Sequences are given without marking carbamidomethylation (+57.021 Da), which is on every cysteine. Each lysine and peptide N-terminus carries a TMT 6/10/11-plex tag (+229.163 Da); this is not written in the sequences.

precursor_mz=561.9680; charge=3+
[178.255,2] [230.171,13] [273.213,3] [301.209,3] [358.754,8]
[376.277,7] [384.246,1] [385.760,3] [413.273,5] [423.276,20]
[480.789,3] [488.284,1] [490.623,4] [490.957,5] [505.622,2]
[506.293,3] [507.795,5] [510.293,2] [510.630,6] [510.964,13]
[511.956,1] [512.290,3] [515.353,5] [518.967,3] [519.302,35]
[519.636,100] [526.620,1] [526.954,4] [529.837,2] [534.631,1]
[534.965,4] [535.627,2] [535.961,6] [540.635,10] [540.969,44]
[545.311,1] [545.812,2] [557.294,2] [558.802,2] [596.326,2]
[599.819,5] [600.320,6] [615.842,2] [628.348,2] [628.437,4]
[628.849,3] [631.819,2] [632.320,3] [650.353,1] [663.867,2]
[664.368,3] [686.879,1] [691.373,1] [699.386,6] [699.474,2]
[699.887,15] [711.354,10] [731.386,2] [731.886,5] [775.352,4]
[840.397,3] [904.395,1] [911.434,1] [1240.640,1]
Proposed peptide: AM(ox)M(ox)EDEALRK - 0.90
Mods: oxidation on M2 and oxidation on M3 | Theoretical neutral mass: 1682.8737 Da | Precursor error: +5.0 ppm | Intensity explained: 21% | Bonds covered: 6 of 9 | Organism: Desulfitobacterium hafniense | Residues the ladder does not order: A7-R9
Matched peaks: whole tag at 230.171, a_1+ at 273.213, b_1+ at 301.209, y_4++ at 358.754, y_1+ at 376.277, b_2-CH4SO+ at 384.246, y_5++ at 423.276, y_6++ at 480.789, y_2-NH3+ at 515.353, precursor-CH4SO+++ at 540.635, y_7++ at 545.311, y_7++ M+1 at 545.812, y_3-NH3+ at 628.437, y_4-NH3+ at 699.474, b_5-CH4SO+ at 775.352, b_6-CH4SO+ at 904.395

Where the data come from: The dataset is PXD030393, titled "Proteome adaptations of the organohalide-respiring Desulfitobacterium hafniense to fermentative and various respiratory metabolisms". In terms of species, the sample is from Desulfitobacterium hafniense DCB-2. The protein sample was treated with trypsin for digestion. The fragmentation method was HCD, and the measurements were made on Orbitrap Fusion Lumos.